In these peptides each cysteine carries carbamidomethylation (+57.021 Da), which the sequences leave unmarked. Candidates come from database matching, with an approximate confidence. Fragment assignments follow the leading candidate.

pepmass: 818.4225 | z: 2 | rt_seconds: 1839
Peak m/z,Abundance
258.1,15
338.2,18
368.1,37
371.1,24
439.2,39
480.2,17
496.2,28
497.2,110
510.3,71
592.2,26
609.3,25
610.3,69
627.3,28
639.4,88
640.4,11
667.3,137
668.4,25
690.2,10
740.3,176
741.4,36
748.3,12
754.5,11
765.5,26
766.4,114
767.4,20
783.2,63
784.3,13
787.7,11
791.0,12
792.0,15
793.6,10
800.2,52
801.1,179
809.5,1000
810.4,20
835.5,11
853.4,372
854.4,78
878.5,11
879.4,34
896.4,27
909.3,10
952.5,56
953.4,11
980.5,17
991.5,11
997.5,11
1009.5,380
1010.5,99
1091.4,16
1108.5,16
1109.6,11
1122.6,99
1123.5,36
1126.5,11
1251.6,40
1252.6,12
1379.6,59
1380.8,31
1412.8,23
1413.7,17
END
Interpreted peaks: y2 338.2; b3-NH3 368.1; y3 439.2; b4-NH3 497.2; y4 510.3; b5-H2O 609.3; b5-NH3 610.3; b5 627.3; y5 639.4; y5 M+1 640.4; b6-NH3 667.3; b6-NH3 M+1 668.4; y6 740.3; y6 M+1 741.4; b7-NH3 766.4; b7-NH3 M+1 767.4; b7 783.2; b7 M+1 784.3; precursor-H2O 2+ 809.5; y7 853.4; y7 M+1 854.4; b8-NH3 879.4; b8 896.4; y8 952.5; y8 M+1 953.4; b9 997.5; y9 1009.5; y9 M+1 1010.5; b10-H2O 1108.5; y10 1122.6; y10 M+1 1123.5; b10 1126.5; y11 1251.6; y11 M+1 1252.6; y12 1379.6; y12 M+1 1380.8
Candidates, best first:
1) QQQELGVLTEATYR, 0.99
Chemical formula: C70H114N20O25; Calculated mass: 1634.8264 Da; Error: +2.5 ppm; Matched intensity: 85%; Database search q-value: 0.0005; Taxon: Mycobacterium tuberculosis; Order not shown by the fragments: Y13-R14

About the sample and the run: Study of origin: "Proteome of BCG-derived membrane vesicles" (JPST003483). The biological material was derived from Mycobacterium tuberculosis variant bovis BCG. Experimental condition: strain: BCG; material: membrane vesicles; extract: SDS-PAGE in-gel tryptic digest. Peptides were generated by digestion with trypsin. Run on LTQ Orbitrap Velos Pro. Expect fragment mass errors of up to 0.5 m/z.